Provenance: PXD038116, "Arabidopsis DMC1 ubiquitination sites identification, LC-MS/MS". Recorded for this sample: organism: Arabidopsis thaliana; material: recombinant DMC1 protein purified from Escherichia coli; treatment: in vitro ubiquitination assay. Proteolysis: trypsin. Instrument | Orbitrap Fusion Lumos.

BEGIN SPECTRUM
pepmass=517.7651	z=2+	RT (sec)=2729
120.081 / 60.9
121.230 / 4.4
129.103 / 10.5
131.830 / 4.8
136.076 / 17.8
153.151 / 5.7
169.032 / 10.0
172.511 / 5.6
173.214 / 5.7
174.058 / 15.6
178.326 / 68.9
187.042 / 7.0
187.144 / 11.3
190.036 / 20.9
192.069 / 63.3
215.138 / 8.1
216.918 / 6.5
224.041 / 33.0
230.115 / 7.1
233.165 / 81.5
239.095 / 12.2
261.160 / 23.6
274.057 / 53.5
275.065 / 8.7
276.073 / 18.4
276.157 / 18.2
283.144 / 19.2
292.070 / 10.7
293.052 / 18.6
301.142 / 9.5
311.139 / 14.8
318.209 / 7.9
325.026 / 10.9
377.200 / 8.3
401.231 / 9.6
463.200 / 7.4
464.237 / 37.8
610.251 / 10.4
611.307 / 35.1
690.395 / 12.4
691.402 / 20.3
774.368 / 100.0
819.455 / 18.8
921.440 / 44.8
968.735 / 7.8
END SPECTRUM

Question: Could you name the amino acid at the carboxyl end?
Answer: Lysine (K).

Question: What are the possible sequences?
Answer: IFYFSTEK, probability 99%

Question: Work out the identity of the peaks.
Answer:
- 120.081: imm(F)
- 129.103: y1-H2O
- 136.076: imm(Y)
- 233.165: a2
- 261.160: b2
- 276.157: y2
- 283.144: internal FY-CO
- 311.139: internal FY
- 464.237: y4
- 611.307: y5
- 774.368: y6
- 921.440: y7

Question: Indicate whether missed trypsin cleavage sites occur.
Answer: No missed sites.

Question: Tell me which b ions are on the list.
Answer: b2.

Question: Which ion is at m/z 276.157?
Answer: At m/z 276.157 the ion is y2, which denotes the last 2 residues (EK), charge 1+.

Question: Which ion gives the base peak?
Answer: At m/z 774.368: y6, corresponding to the last 6 residues (YFSTEK), charge 1+.